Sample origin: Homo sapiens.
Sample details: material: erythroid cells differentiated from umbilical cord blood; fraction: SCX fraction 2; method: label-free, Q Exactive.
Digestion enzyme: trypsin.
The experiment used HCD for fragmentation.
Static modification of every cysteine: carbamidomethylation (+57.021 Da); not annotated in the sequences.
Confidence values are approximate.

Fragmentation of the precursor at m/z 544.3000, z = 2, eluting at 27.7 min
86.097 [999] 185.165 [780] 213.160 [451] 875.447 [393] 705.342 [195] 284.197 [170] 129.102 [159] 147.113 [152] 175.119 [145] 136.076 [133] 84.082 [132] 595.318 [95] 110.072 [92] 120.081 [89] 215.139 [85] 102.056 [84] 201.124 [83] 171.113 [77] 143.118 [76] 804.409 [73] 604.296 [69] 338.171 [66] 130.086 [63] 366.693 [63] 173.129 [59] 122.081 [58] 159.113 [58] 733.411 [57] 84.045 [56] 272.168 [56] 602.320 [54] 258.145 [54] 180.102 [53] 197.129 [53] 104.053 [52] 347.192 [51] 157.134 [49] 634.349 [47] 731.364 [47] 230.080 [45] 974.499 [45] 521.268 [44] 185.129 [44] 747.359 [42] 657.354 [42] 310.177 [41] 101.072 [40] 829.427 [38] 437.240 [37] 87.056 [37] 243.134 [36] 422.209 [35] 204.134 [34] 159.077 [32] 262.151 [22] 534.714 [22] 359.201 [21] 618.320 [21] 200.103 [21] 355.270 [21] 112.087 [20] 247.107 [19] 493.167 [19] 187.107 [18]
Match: IVAVTGAEAQ[Deamidated]K [highly likely, 90%]
PTMs: deamidation on Q10
Chemical formula: C47H82N12O17
Theoretical neutral mass: 1086.5921 Da
Mass error: -6.1 ppm
Protein: Alanine--tRNA ligase, cytoplasmic (AARS1, P49588)
Species: Homo sapiens
Marked peaks: 84.05 = immonium E-H2O; 84.08 = immonium K-NH3; 86.10 = immonium L/I; 102.06 = immonium E; 129.10 = y1-H2O; 130.09 = y1-NH3; 143.12 = int(VA-CO); 147.11 = y1; 159.08 = int(TG); 171.11 = int(VA); 173.13 = int(VT-CO); 185.17 = a2; 201.12 = int(VT); 213.16 = b2; 258.15 = y2-H2O; 284.20 = b3; 347.19 = y3; 604.30 = y6; 705.34 = y7; 804.41 = y8; 875.45 = y9